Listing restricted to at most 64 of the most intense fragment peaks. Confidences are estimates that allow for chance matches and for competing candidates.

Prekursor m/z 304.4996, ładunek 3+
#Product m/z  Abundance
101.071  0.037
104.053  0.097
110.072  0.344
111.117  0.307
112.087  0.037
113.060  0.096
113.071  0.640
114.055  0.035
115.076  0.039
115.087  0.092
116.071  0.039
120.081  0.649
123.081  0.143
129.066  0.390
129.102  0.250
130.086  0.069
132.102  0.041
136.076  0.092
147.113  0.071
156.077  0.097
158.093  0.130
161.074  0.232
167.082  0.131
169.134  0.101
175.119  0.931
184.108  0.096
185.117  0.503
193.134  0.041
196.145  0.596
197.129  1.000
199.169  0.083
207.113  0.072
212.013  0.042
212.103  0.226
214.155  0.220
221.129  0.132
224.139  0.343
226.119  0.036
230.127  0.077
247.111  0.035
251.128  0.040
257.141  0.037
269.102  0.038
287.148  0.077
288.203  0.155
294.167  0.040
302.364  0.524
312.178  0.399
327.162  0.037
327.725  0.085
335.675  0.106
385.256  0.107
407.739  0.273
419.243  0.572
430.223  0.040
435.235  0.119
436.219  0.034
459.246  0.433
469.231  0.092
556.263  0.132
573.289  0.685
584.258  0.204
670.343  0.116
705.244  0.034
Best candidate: QIPNFHR
Certainty: confident, 99%
Modifications: none | Chemical formula: C41H62N14O10 | Share of listed intensity explained: 38% | Peptide ends: one end was not made by the enzyme
Ion assignments: 101.071 -> a1, 110.072 -> immonium H, 112.087 -> immonium R-NH3, 120.081 -> immonium F, 158.093 -> y1-NH3, 175.119 -> y1, 214.155 -> a2, 224.139 -> b2-H2O, 230.127 -> y3 2+, 287.148 -> y4 2+, 294.167 -> y2-H2O, 312.178 -> y2, 327.162 -> y5-NH3 2+, 335.675 -> y5 2+, 435.235 -> b4-H2O, 436.219 -> b4-NH3, 459.246 -> y3, 556.263 -> y4-NH3, 573.289 -> y4, 670.343 -> y5

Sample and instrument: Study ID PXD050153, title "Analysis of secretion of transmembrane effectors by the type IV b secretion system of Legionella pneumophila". The sample comes from Legionella pneumophila. The study asks how transmembrane-domain effectors of Legionella pneumophila are secreted by the type IVb (Dot/Icm) secretion system. Bacterial crude membranes were separated on a sucrose density gradient into 12 fractions, and fractions were analysed by in-gel digestion and LC-MS/MS to profile effector localisation. Some inner membrane samples were urea-extracted before analysis. Cleavage enzyme: trypsin. MS instrument: Q Exactive | fragmentation: HCD.